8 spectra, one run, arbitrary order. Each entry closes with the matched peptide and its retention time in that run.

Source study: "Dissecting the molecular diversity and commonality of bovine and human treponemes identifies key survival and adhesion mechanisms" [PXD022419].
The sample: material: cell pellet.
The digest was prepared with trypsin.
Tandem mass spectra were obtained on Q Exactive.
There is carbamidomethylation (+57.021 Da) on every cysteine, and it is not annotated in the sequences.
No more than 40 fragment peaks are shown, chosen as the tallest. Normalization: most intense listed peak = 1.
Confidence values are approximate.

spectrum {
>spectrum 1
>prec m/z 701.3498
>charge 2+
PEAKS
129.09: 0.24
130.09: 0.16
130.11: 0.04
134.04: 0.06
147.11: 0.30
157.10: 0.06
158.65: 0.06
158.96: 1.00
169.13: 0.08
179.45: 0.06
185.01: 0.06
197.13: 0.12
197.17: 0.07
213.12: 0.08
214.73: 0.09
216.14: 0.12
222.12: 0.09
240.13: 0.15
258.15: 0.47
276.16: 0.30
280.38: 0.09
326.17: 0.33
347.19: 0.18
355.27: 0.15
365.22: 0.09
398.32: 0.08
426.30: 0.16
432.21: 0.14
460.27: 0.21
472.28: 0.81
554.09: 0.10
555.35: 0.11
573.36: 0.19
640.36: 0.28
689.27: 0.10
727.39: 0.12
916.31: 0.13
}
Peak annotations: y1 (147.11), y2 (276.16), y4 (472.28), y6 (640.36), y7 (727.39), b4 (432.21), y1-NH3 (130.09), y2-H2O (258.15), int PVE (326.17), int PAPV (365.22)
Shortlist:
- SSKEQDSPAPVEK, probability 0.99
Retention time: 15.6 min

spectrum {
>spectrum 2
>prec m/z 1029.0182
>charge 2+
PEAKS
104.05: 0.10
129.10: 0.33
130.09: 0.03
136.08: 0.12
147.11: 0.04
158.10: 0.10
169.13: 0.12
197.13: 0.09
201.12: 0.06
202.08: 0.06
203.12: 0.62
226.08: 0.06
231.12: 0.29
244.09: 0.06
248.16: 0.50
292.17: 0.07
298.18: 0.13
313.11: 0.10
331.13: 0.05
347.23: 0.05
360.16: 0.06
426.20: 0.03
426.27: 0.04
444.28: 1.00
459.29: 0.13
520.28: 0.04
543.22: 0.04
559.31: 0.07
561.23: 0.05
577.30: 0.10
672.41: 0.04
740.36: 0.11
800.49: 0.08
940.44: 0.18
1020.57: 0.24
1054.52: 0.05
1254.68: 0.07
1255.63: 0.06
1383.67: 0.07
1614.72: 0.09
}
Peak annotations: y1 (147.11), y2 (248.16), y3 (347.23), y4 (444.28), y5 (559.31), y7 (800.49), y9 (1020.57), y11 (1254.68), b2 (231.12), b3 (360.16), b5 (561.23), y1-H2O (129.10), y1-NH3 (130.09), y4-H2O (426.27), b5-H2O (543.22), a2 (203.12), int PV-CO (169.13), int PV (197.13), int SL (201.12), int NS (202.08), int EN-H2O (226.08), int EN (244.09), int YK (292.17), int PVT (298.18), int ENS-H2O (313.11), int ENS (331.13), int YKLD (520.28), immonium M (104.05), immonium Y (136.08)
Shortlist:
- MVENSLEAYGYKLDPVTK, probability 0.99
Retention time: 53.2 min

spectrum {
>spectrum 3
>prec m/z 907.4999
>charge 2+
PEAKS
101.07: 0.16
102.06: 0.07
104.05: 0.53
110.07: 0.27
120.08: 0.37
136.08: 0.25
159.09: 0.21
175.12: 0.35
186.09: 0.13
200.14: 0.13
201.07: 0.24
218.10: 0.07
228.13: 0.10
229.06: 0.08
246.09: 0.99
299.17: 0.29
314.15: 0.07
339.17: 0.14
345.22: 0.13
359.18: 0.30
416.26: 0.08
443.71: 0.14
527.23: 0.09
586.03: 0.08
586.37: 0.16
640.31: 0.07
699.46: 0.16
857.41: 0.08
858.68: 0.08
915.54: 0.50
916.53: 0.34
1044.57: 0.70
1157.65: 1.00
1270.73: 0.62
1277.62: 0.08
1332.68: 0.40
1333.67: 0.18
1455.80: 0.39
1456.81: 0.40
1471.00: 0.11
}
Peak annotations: y1 (175.12), y3 (345.22), y4 (416.26), y6 (586.37), y7 (699.46), y9 (915.54), y10 (1044.57), y11 (1157.65), y12 (1270.73), y14 (1455.80), b2 (246.09), b3 (359.18), b2-NH3 (229.06), b5-NH3 (527.23), b6-NH3 (640.31), a2 (218.10), int GQ (186.09), int NI-CO (200.14), int NI (228.13), int IGQ (299.17), immonium Q (101.07), immonium E (102.06), immonium M (104.05), y14 M+1 (1456.81)
Shortlist:
- MNIGQILESELGLAGLR, probability 0.99
Retention time: 86.6 min

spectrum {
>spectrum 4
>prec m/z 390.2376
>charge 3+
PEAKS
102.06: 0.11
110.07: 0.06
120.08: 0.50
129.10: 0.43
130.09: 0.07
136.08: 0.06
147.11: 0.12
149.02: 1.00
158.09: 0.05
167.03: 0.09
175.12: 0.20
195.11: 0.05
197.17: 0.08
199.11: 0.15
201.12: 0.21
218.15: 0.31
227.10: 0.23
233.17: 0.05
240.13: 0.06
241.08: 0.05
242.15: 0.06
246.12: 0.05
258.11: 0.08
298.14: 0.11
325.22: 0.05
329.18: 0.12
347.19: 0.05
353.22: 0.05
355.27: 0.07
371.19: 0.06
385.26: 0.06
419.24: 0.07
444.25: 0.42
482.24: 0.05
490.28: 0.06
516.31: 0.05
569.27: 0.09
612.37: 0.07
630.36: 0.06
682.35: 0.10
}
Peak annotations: y1 (147.11), y2 (218.15), y3 (347.19), y4 (444.25), b3 (355.27), b5 (612.37), y1-H2O (129.10), y1-NH3 (130.09), y2-NH3 (201.12), y3-H2O (329.18), b4-H2O++ (233.17), int PEA (298.14), int IQE (371.19), immonium E (102.06)
Shortlist:
- KIIQELPEAK, probability 0.99
Retention time: 31.5 min

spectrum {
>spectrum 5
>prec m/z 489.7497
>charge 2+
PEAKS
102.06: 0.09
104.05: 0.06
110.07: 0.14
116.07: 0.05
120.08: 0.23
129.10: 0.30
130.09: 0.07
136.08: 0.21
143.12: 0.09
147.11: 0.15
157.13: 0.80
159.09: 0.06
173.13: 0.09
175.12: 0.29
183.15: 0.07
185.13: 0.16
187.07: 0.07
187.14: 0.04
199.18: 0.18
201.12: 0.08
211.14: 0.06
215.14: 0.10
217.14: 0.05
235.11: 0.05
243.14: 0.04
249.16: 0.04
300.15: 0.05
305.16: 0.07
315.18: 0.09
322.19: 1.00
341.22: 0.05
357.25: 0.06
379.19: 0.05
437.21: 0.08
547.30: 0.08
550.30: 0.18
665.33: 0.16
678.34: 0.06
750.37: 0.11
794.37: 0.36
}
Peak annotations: y1 (175.12), y2 (322.19), y3 (437.21), y4 (550.30), y5 (665.33), y6 (794.37), b2 (185.13), y2-NH3 (305.16), a2 (157.13), int LE-CO (215.14), int LE (243.14), immonium E (102.06), immonium F (120.08)
Shortlist:
- ALEDLDFR, probability 0.99
Retention time: 49.3 min

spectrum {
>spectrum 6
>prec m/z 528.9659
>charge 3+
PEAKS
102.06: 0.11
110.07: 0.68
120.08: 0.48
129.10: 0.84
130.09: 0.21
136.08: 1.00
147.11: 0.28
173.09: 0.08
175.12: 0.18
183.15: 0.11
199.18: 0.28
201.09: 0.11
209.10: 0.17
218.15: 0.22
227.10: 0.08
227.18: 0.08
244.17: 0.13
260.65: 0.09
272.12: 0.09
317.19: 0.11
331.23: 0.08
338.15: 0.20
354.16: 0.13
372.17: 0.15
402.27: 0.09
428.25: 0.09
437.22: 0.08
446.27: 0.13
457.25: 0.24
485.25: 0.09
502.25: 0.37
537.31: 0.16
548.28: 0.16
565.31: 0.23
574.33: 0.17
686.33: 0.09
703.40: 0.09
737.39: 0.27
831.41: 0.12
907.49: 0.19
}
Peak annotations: y1 (147.11), y2 (218.15), y3 (331.23), y4 (402.27), y7 (703.40), y9 (907.49), b4 (428.25), b5 (565.31), y1-H2O (129.10), y1-NH3 (130.09), b5-NH3 (548.28), a5 (537.31), int AEA (272.12), int AEH (338.15), int VAEH (437.22), immonium E (102.06), immonium H (110.07), immonium F (120.08)
Shortlist:
- KVAEHLGFTAEALAK, probability 0.99
Apparently also in the isolation window: HAYLNSYYQTGLR (3+, m/z 529.27): y1 (175.12), b2 (209.10), b3 (372.17), y4 (446.27), b4 (485.25), y5 (574.33), b6 (686.33), y6 (737.39)
Retention time: 39.6 min

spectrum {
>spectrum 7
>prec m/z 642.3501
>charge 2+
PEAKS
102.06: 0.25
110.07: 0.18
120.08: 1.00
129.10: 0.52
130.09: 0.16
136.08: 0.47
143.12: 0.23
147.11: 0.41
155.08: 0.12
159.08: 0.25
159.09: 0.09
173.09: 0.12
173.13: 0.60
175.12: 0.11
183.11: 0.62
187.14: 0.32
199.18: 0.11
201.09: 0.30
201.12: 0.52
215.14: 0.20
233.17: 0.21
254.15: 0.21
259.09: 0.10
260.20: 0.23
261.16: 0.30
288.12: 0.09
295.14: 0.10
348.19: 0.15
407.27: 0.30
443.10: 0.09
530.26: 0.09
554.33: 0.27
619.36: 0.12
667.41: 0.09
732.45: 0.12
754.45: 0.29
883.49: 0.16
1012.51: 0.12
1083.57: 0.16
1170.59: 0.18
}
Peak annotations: y1 (147.11), y2 (260.20), y3 (407.27), y4 (554.33), y5 (667.41), y6 (754.45), y7 (883.49), y9 (1083.57), y10 (1170.59), b2 (201.12), y1-H2O (129.10), y1-NH3 (130.09), b2-H2O (183.11), b3-H2O (254.15), a2 (173.13), int SA (159.08), int AE-CO (173.09), int AE (201.09), int LF-CO (233.17), int EE (259.09), int LF (261.16), int SAE (288.12), int FF (295.14), int SLF (348.19), immonium E (102.06), immonium F (120.08)
Shortlist:
- ISAEESLFFLK, probability 0.99
Retention time: 65.5 min

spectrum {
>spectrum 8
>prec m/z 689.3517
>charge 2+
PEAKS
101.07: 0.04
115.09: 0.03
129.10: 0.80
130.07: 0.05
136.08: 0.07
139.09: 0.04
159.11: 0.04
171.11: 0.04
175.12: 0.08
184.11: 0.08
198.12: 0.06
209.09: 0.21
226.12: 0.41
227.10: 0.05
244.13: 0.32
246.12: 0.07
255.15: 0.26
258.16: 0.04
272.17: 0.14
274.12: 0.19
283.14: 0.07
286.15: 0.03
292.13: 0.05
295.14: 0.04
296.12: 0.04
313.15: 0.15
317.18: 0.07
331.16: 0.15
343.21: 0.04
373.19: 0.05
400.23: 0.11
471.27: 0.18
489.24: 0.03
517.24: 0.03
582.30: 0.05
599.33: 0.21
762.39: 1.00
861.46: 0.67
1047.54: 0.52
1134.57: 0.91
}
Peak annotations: y1 (175.12), y2 (272.17), y3 (343.21), y4 (400.23), y5 (471.27), y6 (599.33), y7 (762.39), y8 (861.46), y9 (1047.54), y10 (1134.57), b2 (244.13), b3 (331.16), b4 (517.24), y2-NH3 (255.15), y6-NH3 (582.30), y7-NH3++ (373.19), b2-H2O (226.12), b2-NH3 (227.10), b3-H2O (313.15), a4 (489.24), int SW-CO (246.12), int WV-CO (258.16), int SW (274.12), int WV (286.15), int YQ (292.13), immonium Q (101.07), immonium Y (136.08)
Shortlist:
- DKSWVYQAGAPR, probability 0.99
Retention time: 35.7 min